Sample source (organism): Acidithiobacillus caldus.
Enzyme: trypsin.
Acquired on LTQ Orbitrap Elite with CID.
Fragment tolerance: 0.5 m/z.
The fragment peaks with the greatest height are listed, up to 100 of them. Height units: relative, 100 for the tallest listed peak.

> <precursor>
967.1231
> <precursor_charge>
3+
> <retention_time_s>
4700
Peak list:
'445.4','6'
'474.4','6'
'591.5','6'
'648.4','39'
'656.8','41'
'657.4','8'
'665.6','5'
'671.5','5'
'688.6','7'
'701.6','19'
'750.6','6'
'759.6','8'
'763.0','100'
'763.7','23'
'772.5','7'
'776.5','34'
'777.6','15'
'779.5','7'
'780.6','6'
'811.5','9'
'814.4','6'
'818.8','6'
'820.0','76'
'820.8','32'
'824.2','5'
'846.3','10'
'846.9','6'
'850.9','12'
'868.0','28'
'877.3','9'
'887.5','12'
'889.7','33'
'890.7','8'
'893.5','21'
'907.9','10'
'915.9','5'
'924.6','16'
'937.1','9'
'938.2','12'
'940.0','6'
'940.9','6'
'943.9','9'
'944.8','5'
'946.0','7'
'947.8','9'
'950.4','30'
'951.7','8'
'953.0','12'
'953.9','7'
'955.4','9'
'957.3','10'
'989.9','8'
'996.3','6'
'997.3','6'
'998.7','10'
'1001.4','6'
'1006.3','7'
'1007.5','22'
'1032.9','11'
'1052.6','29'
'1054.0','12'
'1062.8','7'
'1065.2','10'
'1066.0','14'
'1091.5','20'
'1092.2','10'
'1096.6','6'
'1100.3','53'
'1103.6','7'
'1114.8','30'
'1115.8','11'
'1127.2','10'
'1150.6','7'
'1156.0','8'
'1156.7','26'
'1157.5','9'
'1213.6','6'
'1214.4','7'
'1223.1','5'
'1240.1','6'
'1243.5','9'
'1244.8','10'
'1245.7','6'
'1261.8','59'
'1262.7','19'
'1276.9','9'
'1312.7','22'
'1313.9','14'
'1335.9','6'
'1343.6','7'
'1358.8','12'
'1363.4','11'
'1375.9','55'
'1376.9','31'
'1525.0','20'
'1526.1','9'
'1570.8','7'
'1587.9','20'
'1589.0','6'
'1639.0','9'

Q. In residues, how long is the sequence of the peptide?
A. Length: 25 residues.

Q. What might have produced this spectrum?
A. NVMEQVADNLFNPDPYYIQGGDMIR
Confidence: 99%

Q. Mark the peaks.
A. 763.0 = y13^2 | 820.0 = y14^2 | 1261.8 = b11 | 1375.9 = b12 | 1100.3 = y19^2 | 648.4 = y6 | 776.5 = y7 | 889.7 = y8 | 1376.9 = b12+i | 1114.8 = b10 | 950.4 = y16^2 | 1052.6 = y9 | 1312.7 = y11 | 1007.5 = y17^2 | 893.5 = y15^2 | 1587.9 = b14 | 1525.0 = y13 | 701.6 = b6 | 1262.7 = b11+i | 924.6 = b16^2 | 777.6 = y7+i | 887.5 = b8 | 1115.8 = b10+i | 1363.4 = b24^2 | 1244.8 = b11-NH3 | 1639.0 = y14 | 1526.1 = y13+i | 890.7 = y8+i | 759.6 = y7-NH3 | 1062.8 = b18^2 | 688.6 = b12^2 | 1006.3 = b17^2 | 772.5 = b7 | 997.3 = b17-H2O^2 | 1001.4 = b9 | 1589.0 = b14+i | 591.5 = y5 | 1245.7 = b11-NH3+i | 445.4 = y8^2 | 474.4 = b4 | 1096.6 = b10-H2O

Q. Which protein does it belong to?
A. Thiosulfohydrolase SoxB (A0A1V0PKV9), residues 462 to 486 (other genes whose proteins hold it: 3).

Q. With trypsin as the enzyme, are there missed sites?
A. None present.

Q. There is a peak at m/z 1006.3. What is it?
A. You are looking at b17^2 at m/z 1006.3, which corresponds to the first 17 residues (NVMEQVADNLFNPDPYY), charge 2+.